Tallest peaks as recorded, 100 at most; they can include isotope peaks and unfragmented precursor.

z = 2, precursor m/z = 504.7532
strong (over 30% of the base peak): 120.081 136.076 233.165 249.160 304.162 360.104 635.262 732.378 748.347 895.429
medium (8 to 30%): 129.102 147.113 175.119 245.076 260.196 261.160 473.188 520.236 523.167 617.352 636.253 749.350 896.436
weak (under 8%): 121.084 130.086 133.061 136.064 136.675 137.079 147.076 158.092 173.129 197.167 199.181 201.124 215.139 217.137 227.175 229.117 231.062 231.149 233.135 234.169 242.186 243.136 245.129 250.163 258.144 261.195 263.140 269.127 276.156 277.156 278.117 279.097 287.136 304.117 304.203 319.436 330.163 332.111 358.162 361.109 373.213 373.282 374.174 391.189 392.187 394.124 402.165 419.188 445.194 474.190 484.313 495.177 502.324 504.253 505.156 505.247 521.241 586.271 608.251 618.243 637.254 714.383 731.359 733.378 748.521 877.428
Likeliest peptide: IFLDTDER
P(correct): 0.99
Formula: C44H69N11O16; Mass error: -0.5 ppm; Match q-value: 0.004; Protein: Major capsid protein (MCP, A0A059V7K8); Neutral mass: 1007.492 Da; Residues the ladder does not order: I1-F2
Identified fragments: immonium F (120.081), immonium F isotope (121.084), y1-NH3 (158.092), y1 (175.119), int. LD-CO (201.124), int. LD (229.117), a2 (233.165), a2 isotope (234.169), int. DE (245.076), b2 (261.160), y2-NH3 (287.136), y2 (304.162), int. LDT (330.163), int. DTD (332.111), y3-NH3 (402.165), y3 (419.188), int. LDTD (445.194), y4 (520.236), y4 isotope (521.241), y5-NH3 (618.243), y5 (635.262), y6 (748.347), y6 isotope (749.350)

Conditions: Taxonomy: Prymnesium kappa virus. Recorded for this sample: strain: RF02; material: purified virions. Digested with trypsin. Instrument: Orbitrap Exploris 240 (fragmentation by HCD).